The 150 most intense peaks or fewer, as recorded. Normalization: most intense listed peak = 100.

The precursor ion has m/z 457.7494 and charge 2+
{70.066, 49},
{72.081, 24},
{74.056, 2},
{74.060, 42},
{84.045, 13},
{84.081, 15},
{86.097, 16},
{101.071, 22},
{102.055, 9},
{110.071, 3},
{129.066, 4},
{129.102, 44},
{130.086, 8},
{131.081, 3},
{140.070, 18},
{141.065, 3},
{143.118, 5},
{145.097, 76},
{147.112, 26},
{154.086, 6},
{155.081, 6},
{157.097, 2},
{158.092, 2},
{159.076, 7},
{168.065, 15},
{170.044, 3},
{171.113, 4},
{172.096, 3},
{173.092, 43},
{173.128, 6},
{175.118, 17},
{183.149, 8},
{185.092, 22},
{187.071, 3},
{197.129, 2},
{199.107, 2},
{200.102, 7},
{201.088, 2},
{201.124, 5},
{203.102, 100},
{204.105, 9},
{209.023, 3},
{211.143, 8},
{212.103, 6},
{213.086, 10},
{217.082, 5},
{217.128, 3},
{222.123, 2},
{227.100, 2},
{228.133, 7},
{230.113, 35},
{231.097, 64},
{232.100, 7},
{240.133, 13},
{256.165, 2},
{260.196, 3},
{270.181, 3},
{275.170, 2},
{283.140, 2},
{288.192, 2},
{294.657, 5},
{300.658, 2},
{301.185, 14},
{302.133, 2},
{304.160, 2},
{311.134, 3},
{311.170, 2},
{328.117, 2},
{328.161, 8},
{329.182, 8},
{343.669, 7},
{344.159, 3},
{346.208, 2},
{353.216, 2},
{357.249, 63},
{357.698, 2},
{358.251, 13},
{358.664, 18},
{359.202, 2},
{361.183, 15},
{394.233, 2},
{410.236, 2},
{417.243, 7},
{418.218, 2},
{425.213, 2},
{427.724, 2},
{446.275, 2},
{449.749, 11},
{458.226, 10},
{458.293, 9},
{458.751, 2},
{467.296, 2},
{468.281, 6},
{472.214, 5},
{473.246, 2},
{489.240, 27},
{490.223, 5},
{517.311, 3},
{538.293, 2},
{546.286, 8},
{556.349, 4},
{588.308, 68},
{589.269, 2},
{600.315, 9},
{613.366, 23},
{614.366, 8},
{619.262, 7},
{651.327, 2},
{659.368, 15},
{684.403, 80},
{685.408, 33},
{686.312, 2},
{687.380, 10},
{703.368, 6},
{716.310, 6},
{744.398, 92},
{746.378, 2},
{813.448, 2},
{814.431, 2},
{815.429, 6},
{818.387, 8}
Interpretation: TEAGAQPIK
Match confidence: 99%
Modifications: none | Elemental formula: C39H67N11O14 | Mass error: -2.9 ppm | Intensity explained: 46% | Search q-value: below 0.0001 | Protein match: ATP-dependent zinc metalloprotease FtsH (ftsH, A0A9R0UDY3) | Residues: 100-108 | Residues the ladder does not order: A5-Q6
Interpreted peaks: P immonium (70.066); a1 (74.060); E-H2O immonium (84.045); K-NH3 immonium (84.081); L/I immonium (86.097); Q immonium (101.071); E immonium (102.055); y1-H2O (129.102); y1-NH3 (130.086); y1 (147.112); internal AGA (200.102); a2 (203.102); a2 isotope (204.105); b2-H2O (213.086); b2 (231.097); b2 isotope (232.100); y2 (260.196); b3 (302.133); internal AGAQ (328.161); y3 (357.249); y3 isotope (358.251); internal AQPI (410.236); y4-H2O (467.296); y4-NH3 (468.281); y5 (556.349); y6 (613.366); y6 isotope (614.366); y7 (684.403); y7 isotope (685.408); y8 (813.448)
Looks chimeric with: TAGVVQGER, 2+, precursor 458.74. Ions: b2 (173.092); y1 (175.118); b3 (230.113); y2 (304.160); b4 (329.182); y3 (361.183); y4 (489.240); y5 (588.308); y6 (687.380); y7 (744.398)

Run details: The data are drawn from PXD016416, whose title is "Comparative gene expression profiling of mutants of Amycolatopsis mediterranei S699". Sample from Amycolatopsis mediterranei S699. Recorded for this sample: material: cells. Protease: trypsin. Spectra from Q Exactive.